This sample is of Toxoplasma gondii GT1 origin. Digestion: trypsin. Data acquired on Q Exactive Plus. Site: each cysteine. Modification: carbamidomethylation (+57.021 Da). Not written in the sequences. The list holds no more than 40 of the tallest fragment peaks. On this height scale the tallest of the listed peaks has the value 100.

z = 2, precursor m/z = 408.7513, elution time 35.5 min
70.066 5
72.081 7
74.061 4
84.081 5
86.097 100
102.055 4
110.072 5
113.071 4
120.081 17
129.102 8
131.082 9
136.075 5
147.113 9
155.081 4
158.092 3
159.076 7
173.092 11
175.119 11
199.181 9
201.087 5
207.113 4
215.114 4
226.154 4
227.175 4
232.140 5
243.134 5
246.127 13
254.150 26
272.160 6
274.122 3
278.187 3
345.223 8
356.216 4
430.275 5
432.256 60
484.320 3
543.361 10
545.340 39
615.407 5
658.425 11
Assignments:
175.119 → y1 +R
232.140 → y2 +G
345.223 → y3 +I
432.256 → y4 +S
545.340 → y5 +L
658.425 → y6 +L
159.076 → b2 +GT
272.160 → b3 +L
158.092 → y1-17
215.114 → y2-17
254.150 → b3-18
131.082 → a2
199.181 → int(LL-28)
227.175 → int(LL)
74.061 → imm(T)
86.097 → imm(L/I)
Best hit: GTLLSIGR 99%
PTMs: none; Error: +1.9 ppm; Cleavages seen: 6 of 7; From protein: Transmembrane protein (TGGT1_313080, S7W1K2); Taxon: Toxoplasma gondii; Precursor neutral mass: 815.488 Da; Order not shown by the fragments: G1-T2